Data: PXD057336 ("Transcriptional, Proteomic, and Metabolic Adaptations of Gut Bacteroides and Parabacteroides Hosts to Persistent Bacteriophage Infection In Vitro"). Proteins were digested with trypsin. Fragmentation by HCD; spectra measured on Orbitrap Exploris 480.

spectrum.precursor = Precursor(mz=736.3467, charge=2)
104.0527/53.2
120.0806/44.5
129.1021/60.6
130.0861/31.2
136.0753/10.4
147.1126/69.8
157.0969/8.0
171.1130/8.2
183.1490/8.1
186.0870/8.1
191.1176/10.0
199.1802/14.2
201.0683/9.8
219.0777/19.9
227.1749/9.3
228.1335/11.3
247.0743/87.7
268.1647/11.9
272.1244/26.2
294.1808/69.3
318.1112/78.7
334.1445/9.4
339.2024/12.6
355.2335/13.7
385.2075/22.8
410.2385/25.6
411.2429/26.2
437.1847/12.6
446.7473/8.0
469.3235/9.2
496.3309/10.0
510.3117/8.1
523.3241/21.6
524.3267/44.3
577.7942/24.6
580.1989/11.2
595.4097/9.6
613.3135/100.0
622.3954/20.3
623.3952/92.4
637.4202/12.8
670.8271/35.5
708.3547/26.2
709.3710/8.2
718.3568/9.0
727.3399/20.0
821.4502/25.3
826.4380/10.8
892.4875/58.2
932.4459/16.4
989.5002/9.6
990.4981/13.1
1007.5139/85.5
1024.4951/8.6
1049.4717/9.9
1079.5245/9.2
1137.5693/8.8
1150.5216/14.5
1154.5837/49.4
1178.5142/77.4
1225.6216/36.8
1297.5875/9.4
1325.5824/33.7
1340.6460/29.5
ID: MDAFDAIREEFK
ID confidence: 99%
Alternative assignments: none in contention
Explained intensity: 65% | Bonds covered: 9 of 11 | From protein: Polyribonucleotide nucleotidyltransferase (pnp, A0A6N2RIY3) | Residues: 271-282 | Residues whose order the peaks leave open: I7-E9
Assigned peaks:
m/z 147.11: y1+
m/z 294.18: y2+
m/z 821.45: y6+
m/z 892.49: y7+
m/z 446.75: y7++
m/z 1007.51: y8+
m/z 1154.58: y9+
m/z 577.79: y9++
m/z 1225.62: y10+
m/z 613.31: y10++
m/z 1340.65: y11+
m/z 670.83: y11++
m/z 247.07: b2+
m/z 318.11: b3+
m/z 1049.47: b9+
m/z 1178.51: b10+
m/z 1325.58: b11+
m/z 129.10: y1-H2O+
m/z 130.09: y1-NH3+
m/z 989.50: y8-H2O+
m/z 219.08: a2+
m/z 1150.52: a10+
m/z 1297.59: a11+
m/z 727.34: parent-H2O++
m/z 104.05: imm. M
m/z 120.08: imm. F